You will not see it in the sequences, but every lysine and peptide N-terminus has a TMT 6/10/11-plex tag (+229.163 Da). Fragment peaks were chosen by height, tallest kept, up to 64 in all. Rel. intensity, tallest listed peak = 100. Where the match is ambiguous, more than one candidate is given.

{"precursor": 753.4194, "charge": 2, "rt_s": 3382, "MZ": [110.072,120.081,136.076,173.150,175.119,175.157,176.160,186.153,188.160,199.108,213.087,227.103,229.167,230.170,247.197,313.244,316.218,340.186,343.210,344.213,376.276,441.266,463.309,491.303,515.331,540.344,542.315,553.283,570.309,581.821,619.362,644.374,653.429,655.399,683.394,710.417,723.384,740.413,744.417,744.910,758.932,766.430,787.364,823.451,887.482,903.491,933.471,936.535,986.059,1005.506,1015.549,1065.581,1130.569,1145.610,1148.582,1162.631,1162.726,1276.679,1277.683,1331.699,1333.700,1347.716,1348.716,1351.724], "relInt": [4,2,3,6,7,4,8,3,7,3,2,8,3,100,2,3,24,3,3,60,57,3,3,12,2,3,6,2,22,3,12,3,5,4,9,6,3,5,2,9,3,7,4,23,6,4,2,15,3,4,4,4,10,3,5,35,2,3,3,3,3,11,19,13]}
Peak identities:
| m/z | ion |
|---|---|
| 120.081 | imm. F |
| 199.108 | internal PE-CO |
| 227.103 | internal PE |
| 230.170 | tag ion |
| 316.218 | a(1) |
| 340.186 | internal PEL |
| 344.213 | b(1) |
| 376.276 | y(1) |
| 441.266 | b(2) |
| 491.303 | y(2) |
| 542.315 | a(3) |
| 553.283 | b(3)-NH3 |
| 570.309 | b(3) |
| 581.821 | y(8)^2 |
| 619.362 | y(3) |
| 655.399 | a(4) |
| 683.394 | b(4) |
| 723.384 | b(5)-NH3 |
| 740.413 | b(5) |
| 744.417 | prec-H2O^2 |
| 744.910 | prec-NH3^2 |
| 766.430 | y(4) |
| 823.451 | y(5) |
| 887.482 | b(6) |
| 936.535 | y(6) |
| 1015.549 | b(7) |
| 1065.581 | y(7) |
| 1130.569 | b(8) |
| 1145.610 | y(8)-NH3 |
| 1162.631 | y(8) |
Possible peptides:
#1 NPELGFQDK (0.99)
PTMs: only the fixed ones; Calculated mass: 1504.8291 Da; Error: -3.2 ppm; Backbone bonds with an ion: 8 of 8; Precursor neutral mass: 1504.824 Da

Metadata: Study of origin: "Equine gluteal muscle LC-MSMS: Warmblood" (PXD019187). The sample was taken from Equus caballus. Sample conditions: strain: Warmblood; material: gluteus medius muscle; mixed groups: myofibrillar myopathy and control horses in one TMT10 set; extract: RIPA buffer protein extract, tryptic peptides. The digesting enzyme was trypsin. MS instrument: Q Exactive HF.